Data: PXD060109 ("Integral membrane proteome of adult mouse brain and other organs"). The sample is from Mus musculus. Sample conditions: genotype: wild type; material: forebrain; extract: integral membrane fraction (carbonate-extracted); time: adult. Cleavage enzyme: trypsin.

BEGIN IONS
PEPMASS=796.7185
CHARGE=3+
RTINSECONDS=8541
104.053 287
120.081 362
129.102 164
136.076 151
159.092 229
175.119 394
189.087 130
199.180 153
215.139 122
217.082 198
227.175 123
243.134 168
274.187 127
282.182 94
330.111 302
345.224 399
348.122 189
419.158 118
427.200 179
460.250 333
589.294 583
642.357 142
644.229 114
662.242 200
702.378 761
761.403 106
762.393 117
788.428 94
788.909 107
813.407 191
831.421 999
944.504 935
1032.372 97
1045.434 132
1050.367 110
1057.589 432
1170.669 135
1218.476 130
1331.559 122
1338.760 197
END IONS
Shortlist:
- DTMADGAWDSPALLLELEDAVR (99%)
Modified residues: none | Calculated monoisotopic mass: 2387.1315 Da | Species: Mus musculus | Neutral mass: 2387.134 Da | Order taken from the database: D1-T2, D5-A7, W8-S10, P11-A12
Explained peaks:
m/z 175.119: y1
m/z 274.187: y2
m/z 345.224: y3
m/z 460.250: y4
m/z 589.294: y5
m/z 702.378: y6
m/z 831.421: y7
m/z 944.504: y8
m/z 1057.589: y9
m/z 1170.669: y10
m/z 1338.760: y12
m/z 217.082: b2
m/z 348.122: b3
m/z 419.158: b4
m/z 662.242: b7
m/z 1218.476: b12
m/z 1331.559: b13
m/z 813.407: y7-H2O
m/z 330.111: b3-H2O
m/z 644.229: b7-H2O
m/z 1032.372: b10-H2O
m/z 189.087: a2
m/z 199.180: internal-LL-CO
m/z 215.139: internal-LE-CO
m/z 227.175: internal-LL
m/z 243.134: internal-LE
m/z 282.182: internal-PAL
m/z 104.053: immonium M
m/z 159.092: immonium W